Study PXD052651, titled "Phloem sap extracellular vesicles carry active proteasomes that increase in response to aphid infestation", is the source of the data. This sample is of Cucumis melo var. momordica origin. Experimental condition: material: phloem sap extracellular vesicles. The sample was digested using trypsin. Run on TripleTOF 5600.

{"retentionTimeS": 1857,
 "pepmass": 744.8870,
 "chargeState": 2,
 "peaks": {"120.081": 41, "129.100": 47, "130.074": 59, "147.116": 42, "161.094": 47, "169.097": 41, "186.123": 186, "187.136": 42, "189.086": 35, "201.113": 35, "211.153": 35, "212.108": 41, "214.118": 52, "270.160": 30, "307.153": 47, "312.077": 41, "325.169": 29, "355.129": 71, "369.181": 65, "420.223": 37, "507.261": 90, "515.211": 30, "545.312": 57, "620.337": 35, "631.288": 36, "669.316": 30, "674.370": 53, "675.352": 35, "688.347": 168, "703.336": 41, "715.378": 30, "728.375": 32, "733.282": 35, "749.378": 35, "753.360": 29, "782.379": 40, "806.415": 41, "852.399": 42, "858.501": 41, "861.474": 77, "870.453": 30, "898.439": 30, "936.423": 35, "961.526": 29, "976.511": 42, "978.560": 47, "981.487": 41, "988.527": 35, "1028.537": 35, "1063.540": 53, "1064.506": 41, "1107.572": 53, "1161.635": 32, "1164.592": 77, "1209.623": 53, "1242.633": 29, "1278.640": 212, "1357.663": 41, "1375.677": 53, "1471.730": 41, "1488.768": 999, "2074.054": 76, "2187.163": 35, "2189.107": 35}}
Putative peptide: IPNTSDLQISLC(+57.02)K, 0.99
Mods: carbamidomethylation on C12; Theoretical neutral mass: 1487.7654 Da; Error: -4.0 ppm; Bonds covered: 10 of 12; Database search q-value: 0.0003; Protein match: 26S proteasome non-ATPase regulatory subunit 11-like protein (E5676_scaffold250G001020, A0A5A7V2V6); Residues: 99-111; Taxon: Cucumis melo; Order not shown by the fragments: L7-Q8, L11-C12
Peak annotations: precursor (1488.768), y11 (1278.640), y12(2+) (688.347), y4 (507.261), y10 (1164.592), y7 (861.474), y12 (1375.677), y9 (1063.540), y8 (976.511), y1 (147.116), b8-NH3 (852.399), y12-H2O (1357.663), y3 (420.223), y5 (620.337), int(PNTSD) (515.211)